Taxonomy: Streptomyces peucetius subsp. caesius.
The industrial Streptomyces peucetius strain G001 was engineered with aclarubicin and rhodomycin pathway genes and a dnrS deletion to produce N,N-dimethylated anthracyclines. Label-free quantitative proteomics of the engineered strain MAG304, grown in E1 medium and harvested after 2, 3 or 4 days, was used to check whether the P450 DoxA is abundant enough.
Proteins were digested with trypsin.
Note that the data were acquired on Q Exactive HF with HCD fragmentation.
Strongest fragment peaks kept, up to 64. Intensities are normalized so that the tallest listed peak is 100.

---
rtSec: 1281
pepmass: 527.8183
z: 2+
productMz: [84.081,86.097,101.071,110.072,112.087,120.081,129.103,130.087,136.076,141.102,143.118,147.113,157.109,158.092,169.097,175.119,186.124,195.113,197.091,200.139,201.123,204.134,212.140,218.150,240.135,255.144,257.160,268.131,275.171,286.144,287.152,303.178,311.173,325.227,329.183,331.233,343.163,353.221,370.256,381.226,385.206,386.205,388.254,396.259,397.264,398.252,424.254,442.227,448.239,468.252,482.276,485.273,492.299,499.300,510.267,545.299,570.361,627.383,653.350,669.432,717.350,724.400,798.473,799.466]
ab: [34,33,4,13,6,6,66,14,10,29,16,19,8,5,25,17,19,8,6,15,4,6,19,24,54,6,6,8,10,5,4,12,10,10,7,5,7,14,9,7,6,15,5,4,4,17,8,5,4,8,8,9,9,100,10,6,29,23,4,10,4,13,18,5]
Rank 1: AK[Carbamidomethyl]EVPAAIAK
Match probability: 0.45
Runners-up: [Carbamidomethyl]-AKEVPAAIAK (confidence 0.30)
These differ only in where the modification sits.
Observed mass: 1053.622 Da
Interpreted peaks under the best match:
mz,ion
147.113,y_1
218.150,y_2
331.233,y_3
570.361,y_6
669.432,y_7
798.473,y_8
492.299,y_9 2+
257.160,b_2
386.205,b_3
485.273,b_4
724.400,b_7
129.103,y_1-H2O
130.087,y_1-NH3
200.139,y_2-H2O
201.123,y_2-NH3
240.135,b_2-NH3
353.221,PAAI internal
424.254,PAAIA internal
84.081,imm. K-NH3
86.097,imm. L/I